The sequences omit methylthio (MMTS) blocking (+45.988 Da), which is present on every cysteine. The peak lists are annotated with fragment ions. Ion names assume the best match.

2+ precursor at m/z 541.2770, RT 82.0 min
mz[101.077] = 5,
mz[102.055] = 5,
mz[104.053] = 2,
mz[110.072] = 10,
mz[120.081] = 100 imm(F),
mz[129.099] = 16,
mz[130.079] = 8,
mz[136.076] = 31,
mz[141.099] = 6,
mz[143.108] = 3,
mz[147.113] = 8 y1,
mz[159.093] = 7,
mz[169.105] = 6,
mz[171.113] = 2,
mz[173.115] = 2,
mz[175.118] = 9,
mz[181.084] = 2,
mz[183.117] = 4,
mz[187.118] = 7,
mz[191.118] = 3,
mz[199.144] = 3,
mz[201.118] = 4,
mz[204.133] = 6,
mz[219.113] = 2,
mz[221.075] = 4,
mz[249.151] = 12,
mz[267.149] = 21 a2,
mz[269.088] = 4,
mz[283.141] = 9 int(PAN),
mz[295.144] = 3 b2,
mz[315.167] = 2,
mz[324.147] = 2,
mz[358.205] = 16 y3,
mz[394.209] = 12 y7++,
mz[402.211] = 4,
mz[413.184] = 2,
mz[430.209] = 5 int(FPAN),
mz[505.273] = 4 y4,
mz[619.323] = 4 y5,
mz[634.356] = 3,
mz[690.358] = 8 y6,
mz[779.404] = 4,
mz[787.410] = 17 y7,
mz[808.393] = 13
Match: FFPANFPNK
Probability: 0.99
Mods: none
Monoisotopic mass: 1080.5393 Da
Backbone bonds with an ion: 6 of 8
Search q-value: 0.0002
Protein match: Histocompatibility minor 13 (HM13, A0A8V0YPC3)
Residues: 124-132
Protein's organism: Gallus gallus
Residues whose order the peaks leave open: P7-N8

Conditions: The origin of the sample is Gallus gallus. Recorded for this sample: strain: specific-pathogen-free White Leghorn; material: spleen; time: 4 days post-infection. The peptides result from digestion with trypsin. The spectra were recorded on Q Exactive.